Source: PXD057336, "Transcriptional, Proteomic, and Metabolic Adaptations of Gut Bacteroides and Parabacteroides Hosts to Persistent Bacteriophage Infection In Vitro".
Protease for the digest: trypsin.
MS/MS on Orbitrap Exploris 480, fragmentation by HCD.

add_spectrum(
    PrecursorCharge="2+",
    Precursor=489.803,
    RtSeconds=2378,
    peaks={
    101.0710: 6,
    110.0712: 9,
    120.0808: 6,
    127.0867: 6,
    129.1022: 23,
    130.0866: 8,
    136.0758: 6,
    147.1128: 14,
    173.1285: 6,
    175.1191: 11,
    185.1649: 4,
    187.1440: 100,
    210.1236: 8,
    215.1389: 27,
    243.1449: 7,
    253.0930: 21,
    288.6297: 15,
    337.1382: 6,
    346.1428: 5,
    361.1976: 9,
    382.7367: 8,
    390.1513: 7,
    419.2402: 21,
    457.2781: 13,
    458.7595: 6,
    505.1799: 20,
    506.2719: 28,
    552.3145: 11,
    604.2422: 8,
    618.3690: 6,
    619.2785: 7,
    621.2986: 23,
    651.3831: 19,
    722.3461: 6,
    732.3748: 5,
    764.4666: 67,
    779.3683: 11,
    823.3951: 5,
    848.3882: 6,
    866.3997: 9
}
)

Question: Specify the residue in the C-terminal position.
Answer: It is lysine (K).

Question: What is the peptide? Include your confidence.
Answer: {"TILVNKYK": "99%"}

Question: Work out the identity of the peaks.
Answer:
y1-H2O: 129.1022
y1-NH3: 130.0866
imm. Y: 136.0758
y1: 147.1128
a2: 187.1440
b2: 215.1389
int. NK: 243.1449
y6²⁺: 382.7367
y4: 552.3145
y5: 651.3831
y6: 764.4666